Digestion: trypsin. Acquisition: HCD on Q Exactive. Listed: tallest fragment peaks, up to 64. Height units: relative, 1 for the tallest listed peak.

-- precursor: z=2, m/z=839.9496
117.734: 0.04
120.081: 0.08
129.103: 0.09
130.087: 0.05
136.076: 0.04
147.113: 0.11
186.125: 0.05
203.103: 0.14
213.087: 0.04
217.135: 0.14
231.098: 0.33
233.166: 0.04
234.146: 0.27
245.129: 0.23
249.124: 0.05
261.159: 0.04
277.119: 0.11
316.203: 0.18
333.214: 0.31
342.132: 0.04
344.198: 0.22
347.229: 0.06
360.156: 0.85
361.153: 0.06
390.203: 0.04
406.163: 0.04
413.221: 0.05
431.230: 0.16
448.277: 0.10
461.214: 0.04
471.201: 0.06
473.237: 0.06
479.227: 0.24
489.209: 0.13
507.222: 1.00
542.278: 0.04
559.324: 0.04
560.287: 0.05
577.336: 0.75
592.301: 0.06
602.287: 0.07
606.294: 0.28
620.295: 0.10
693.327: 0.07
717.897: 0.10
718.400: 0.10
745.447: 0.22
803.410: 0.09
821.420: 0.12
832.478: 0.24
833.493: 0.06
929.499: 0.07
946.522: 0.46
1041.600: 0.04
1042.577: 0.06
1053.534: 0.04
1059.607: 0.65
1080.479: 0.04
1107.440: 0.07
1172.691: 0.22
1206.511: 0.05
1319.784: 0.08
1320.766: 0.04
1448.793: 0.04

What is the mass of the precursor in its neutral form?
The neutral mass is 1677.885 Da, from (m/z − 1.00728) × 2.

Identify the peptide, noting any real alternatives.
TQ(deam)EFILNSPTVTSIK (confidence 0.98)

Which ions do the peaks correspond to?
{"120.08": "F immonium", "129.10": "y1-H2O", "130.09": "y1-NH3", "147.11": "y1", "203.10": "a2", "213.09": "b2-H2O", "231.10": "b2", "342.13": "b3-H2O", "347.23": "y3", "390.20": "internal-EFI", "406.16": "internal-Q(deam)EF", "448.28": "y4", "592.30": "a5", "602.29": "b5-H2O", "620.30": "b5", "745.45": "y7", "832.48": "y8", "929.50": "y9-NH3", "946.52": "y9", "1041.60": "y10-H2O", "1042.58": "y10-NH3", "1059.61": "y10", "1172.69": "y11", "1448.79": "y13"}

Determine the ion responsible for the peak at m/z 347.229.
Ion: y3. m/z: 347.229. Corresponds to the last 3 residues (SIK), charge 1+.

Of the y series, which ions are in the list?
y1, y3, y4, y7, y8, y9, y10, y11 and y13.

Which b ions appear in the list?
b2 and b5.